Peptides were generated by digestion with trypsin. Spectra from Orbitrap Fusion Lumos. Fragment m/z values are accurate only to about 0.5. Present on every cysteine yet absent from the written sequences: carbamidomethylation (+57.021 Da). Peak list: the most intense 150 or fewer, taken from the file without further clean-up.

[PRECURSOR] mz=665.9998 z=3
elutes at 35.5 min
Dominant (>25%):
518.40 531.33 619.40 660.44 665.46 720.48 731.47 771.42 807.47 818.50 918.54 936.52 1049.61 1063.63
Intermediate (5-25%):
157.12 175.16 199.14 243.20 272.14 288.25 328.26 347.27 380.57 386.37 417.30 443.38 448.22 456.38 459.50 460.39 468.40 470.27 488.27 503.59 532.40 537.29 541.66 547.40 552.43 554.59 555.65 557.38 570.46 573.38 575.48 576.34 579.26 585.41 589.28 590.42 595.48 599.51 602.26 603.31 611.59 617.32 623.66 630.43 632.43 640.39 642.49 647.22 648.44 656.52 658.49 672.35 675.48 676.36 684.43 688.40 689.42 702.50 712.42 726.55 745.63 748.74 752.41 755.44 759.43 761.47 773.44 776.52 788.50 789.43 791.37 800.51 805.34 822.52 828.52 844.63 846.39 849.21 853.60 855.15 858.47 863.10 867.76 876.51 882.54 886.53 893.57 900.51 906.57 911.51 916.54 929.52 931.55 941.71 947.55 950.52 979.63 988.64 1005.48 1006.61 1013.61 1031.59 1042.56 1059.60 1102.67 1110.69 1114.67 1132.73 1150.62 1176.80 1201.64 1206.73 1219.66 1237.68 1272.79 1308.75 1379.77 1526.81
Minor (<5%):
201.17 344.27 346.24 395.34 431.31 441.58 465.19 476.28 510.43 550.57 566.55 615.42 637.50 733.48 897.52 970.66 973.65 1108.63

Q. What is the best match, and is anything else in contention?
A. GVDPTFAASTLESTTTEIR
Conf.: secure, 99%

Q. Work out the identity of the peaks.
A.
175.16 y1
288.25 y2
417.30 y3
518.40 y4
619.40 y5
720.48 y6
807.47 y7
936.52 y8
1049.61 y9
1150.62 y10
1237.68 y11
1308.75 y12
1379.77 y13
1526.81 y14
863.10 y16 2+
157.12 b2
272.14 b3
470.27 b5
617.32 b6
688.40 b7
759.43 b8
846.39 b9
947.55 b10
689.42 b14 2+
918.54 y8-H2O
1031.59 y9-H2O
929.52 b10-H2O
1042.56 b11-H2O
911.51 b18 2+ or y17-H2O 2+
660.44 parent-H2O 3+